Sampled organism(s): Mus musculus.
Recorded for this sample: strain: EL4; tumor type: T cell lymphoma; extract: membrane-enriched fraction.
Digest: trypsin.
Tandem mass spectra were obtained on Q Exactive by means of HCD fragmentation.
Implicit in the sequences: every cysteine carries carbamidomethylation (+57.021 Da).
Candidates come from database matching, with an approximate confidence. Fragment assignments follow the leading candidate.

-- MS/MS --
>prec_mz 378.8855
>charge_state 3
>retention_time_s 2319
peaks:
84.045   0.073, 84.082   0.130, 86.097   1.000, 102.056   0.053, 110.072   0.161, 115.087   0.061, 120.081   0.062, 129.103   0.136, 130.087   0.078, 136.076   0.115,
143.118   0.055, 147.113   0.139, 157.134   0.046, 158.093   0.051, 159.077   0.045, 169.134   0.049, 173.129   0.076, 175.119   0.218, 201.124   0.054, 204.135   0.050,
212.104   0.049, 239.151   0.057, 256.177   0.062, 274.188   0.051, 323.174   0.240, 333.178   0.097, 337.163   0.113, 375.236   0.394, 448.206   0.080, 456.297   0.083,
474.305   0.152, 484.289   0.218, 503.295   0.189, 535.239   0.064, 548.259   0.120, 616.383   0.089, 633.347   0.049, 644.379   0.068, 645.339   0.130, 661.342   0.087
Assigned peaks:
86.097 → imm. L/I
375.236 → y3
175.119 → y1
110.072 → imm. H
474.305 → y4
548.259 → b5
337.163 → b3
661.342 → b6
456.297 → y4-18
173.129 → internal-VT-28
84.045 → imm. Q-17
256.177 → y2-18
201.124 → internal-VT
158.093 → y1-17
274.188 → y2
212.104 → internal-PN
633.347 → a6
Best candidate: AQHPNIVTVR
Chance of being right: 99%
Next best: none found
Elemental formula: C49H83N17O14 | Monoisotopic mass: 1133.6305 Da | Precursor error: +3.6 ppm | Explained intensity: 55% | Bond coverage: 6 of 9 | From protein: Cyclin-dependent kinase 11B (Cdk11b, P24788) | Protein positions: 481-490 | Precursor neutral mass: 1133.635 Da